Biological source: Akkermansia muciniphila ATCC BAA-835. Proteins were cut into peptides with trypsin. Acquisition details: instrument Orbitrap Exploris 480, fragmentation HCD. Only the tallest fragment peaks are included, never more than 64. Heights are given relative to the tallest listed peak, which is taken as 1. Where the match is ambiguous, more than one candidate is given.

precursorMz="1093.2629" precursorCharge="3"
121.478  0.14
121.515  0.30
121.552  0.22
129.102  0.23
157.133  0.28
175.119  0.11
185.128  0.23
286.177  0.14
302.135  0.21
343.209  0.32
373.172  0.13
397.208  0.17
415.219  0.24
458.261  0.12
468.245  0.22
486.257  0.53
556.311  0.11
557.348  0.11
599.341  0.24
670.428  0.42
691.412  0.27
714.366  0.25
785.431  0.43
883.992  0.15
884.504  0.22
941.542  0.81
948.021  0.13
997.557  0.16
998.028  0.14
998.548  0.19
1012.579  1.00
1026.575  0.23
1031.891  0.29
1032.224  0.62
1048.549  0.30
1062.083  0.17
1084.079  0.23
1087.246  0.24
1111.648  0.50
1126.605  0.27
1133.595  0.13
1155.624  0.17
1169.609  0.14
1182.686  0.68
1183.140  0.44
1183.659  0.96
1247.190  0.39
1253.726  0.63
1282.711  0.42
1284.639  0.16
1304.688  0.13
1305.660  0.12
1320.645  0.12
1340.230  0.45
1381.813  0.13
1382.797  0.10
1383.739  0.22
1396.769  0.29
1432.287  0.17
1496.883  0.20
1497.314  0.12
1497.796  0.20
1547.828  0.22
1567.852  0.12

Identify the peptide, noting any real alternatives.
  AITEALDAKLEEVQAQADKAAVAGVDLTLPAR (99%)

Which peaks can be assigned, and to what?
a2 at 157.133, y1 at 175.119, b2 at 185.128, b3 at 286.177, int. TEA at 302.135, y3 at 343.209, b4-H2O at 397.208, b4 at 415.219, a5 at 458.261, b5-H2O at 468.245, b5 at 486.257, b6 at 599.341, y6 at 670.428, y14^2+ at 691.412, b7 at 714.366, y18^2+ at 883.992, y9 at 941.542, y19^2+ at 948.021, y20^2+ at 997.557, y10 at 1012.579, b10 at 1026.575, y30^3+ at 1031.891, y30^3+ isotope at 1032.224, b20^2+ at 1048.549, y21^2+ at 1062.083, y11 at 1111.648, y22^2+ at 1126.605, b22^2+ at 1133.595, b11 at 1155.624, y12 at 1182.686, y23^2+ at 1183.140, y24^2+ at 1247.190, y13 at 1253.726, y25^2+ at 1282.711, b26^2+ at 1304.688, y26^2+ at 1340.230, y14 at 1381.813, b13 at 1383.739, y27^2+ at 1396.769, y28^2+ at 1432.287